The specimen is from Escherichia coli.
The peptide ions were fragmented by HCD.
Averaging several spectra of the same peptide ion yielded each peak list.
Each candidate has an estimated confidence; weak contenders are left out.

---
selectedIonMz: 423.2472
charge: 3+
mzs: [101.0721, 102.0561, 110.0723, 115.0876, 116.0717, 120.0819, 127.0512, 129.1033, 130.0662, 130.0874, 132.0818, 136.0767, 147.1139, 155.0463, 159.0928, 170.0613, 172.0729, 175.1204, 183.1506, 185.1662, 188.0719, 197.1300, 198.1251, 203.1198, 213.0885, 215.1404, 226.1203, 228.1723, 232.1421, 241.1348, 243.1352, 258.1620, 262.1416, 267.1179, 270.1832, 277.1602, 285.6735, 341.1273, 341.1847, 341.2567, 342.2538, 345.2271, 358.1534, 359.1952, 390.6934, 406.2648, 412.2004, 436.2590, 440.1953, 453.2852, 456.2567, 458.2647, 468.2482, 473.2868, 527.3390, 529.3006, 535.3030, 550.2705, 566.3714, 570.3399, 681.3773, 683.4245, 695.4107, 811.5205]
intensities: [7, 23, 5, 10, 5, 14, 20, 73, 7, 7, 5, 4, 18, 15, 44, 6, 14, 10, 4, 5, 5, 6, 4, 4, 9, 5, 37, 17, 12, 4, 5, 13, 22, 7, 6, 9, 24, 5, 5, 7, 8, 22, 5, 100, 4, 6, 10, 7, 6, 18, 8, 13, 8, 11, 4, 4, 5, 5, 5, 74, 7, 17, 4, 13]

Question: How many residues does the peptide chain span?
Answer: Length: 11 residues.

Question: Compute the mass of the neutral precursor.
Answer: 1266.720 Da, obtained as 3 × (m/z − 1.00728).

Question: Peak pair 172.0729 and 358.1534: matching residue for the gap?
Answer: A gap of 186.0805 fits tryptophan (W), residue mass 186.0793.

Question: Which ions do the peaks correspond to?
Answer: 175.12 = y1 +R | 232.14 = y2 +G | 345.23 = y3 +I | 473.29 = y4 +Q | 570.34 = y5 +P | 285.67 = y5^2 | 683.42 = y6 +I | 811.52 = y7 +K | 406.26 = y7^2 | 172.07 = b2 +GN | 358.15 = b3 +W | 456.26 = y4-NH3 | 277.16 = y5-NH3^2 | 155.05 = b2-NH3 | 341.13 = b3-NH3 | 440.20 = b4-NH3 | 681.38 = b6-NH3 | 341.26 = int VKI | 527.34 = int WVKI | 101.07 = Q immonium | 159.09 = W immonium

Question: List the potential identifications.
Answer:
  GNWVKIPQIGR: secure, 99%

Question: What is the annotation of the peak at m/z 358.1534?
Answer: The peak at m/z 358.1534 is assigned to b3, which represents the first 3 residues (GNW), charge 1+.

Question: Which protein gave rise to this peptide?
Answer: UDP-3-O-(3-hydroxymyristoyl)glucosamine N-acyltransferase (lpxD, P21645), residues 190 to 200.

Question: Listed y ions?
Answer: y1, y2, y3, y4, y5, y6 and y7.

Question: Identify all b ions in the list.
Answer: b2 and b3.